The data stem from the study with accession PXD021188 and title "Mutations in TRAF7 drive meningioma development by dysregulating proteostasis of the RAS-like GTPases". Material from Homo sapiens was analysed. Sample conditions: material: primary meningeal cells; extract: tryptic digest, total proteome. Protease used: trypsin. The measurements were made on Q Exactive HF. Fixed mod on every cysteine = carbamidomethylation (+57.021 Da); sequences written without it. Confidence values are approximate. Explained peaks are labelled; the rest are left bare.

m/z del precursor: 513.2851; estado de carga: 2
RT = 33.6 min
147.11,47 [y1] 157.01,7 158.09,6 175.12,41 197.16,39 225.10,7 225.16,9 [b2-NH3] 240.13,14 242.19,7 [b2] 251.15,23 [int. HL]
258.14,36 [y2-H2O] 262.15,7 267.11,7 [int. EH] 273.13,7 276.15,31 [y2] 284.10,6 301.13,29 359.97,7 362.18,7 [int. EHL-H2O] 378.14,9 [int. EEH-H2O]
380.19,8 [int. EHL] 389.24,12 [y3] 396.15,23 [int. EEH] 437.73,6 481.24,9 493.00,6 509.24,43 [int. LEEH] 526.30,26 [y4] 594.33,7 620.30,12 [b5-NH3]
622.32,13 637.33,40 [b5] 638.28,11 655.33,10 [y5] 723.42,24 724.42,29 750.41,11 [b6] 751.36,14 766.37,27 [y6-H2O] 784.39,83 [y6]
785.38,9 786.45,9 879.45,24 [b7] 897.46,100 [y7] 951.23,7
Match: KLEEHLEK
Match confidence: confident, 99%
Modifications: none; Monoisotopic mass: 1024.5553 Da; Mass error: +0.3 ppm; Protein match: Protein Hook homolog 3 (HOOK3, Q86VS8); Position in protein: 547-554; Measured neutral mass: 1024.556 Da